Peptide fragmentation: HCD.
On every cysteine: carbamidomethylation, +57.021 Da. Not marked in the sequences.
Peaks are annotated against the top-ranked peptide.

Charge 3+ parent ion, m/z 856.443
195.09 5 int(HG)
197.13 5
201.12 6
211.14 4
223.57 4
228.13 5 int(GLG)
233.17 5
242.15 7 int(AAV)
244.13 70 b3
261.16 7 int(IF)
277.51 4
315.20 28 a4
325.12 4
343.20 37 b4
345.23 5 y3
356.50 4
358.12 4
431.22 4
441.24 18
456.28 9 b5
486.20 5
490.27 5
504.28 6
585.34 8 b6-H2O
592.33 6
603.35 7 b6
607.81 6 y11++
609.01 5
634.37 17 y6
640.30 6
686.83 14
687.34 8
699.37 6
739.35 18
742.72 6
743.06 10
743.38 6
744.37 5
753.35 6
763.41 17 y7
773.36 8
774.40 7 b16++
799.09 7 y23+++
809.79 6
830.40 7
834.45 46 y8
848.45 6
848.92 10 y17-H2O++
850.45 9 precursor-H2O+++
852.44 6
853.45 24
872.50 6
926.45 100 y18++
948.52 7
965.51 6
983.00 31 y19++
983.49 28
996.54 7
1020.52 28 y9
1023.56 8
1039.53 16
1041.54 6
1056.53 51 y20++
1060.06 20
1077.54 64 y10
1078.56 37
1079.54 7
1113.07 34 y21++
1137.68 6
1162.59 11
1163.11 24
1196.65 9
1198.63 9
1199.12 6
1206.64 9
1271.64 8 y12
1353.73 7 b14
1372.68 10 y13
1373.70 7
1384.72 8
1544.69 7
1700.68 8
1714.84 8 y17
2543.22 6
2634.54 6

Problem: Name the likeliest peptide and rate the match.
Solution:
1) TAAVIFLHGLGDTGHGWAEAFAGIR [99%]